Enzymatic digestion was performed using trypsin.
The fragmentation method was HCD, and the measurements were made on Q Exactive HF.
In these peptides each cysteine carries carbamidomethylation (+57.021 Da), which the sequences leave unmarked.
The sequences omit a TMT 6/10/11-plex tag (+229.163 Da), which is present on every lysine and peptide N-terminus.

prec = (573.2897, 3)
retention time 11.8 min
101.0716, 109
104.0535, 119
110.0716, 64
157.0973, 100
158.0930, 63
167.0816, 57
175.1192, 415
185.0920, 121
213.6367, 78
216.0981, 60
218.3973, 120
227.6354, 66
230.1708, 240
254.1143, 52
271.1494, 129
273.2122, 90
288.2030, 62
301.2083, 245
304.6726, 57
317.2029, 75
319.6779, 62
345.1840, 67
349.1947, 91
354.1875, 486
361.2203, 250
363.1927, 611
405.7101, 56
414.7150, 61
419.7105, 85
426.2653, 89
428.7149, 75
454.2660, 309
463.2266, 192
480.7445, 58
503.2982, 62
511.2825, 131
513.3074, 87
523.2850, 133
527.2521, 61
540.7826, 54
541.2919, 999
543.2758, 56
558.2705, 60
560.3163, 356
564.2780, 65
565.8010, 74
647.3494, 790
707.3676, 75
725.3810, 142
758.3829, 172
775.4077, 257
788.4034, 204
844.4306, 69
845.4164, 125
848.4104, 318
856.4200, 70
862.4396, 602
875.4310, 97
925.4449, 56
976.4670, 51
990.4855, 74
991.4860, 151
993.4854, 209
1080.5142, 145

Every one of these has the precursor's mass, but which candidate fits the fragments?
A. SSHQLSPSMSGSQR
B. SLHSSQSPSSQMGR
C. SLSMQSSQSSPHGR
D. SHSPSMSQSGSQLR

SHSPSMSQSGSQLR, labeled D. Matched b and y ions by option: 4 for A, 2 for B, 2 for C and 19 for D.

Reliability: firm, 99%
Peak labels: imm Q at 101.0716, imm M at 104.0535, imm H at 110.0716, int SP-CO at 157.0973, y1-NH3 at 158.0930, int SP-H2O at 167.0816, y1 at 175.1192, int SP at 185.0920, int SQ at 216.0981, b2 2+ at 227.6354, intact tag at 230.1708, b3 2+ at 271.1494, y2 at 288.2030, b1 at 317.2029, b4 2+ at 319.6779, b5-H2O 2+ at 354.1875, b5 2+ at 363.1927, b6-H2O 2+ at 419.7105, a2 at 426.2653, b6 2+ at 428.7149, b2 at 454.2660, b7-H2O 2+ at 463.2266, y4 at 503.2982, b3-H2O at 523.2850, b8-H2O 2+ at 527.2521, b3 at 541.2919, y5 at 560.3163, y6 at 647.3494, b5-H2O at 707.3676, b5 at 725.3810, y7-NH3 at 758.3829, y7 at 775.4077, y8-H2O at 844.4306, y8-NH3 at 845.4164, b6 at 856.4200, y8 at 862.4396, b7-H2O at 925.4449, y9 at 993.4854, y10 at 1080.5142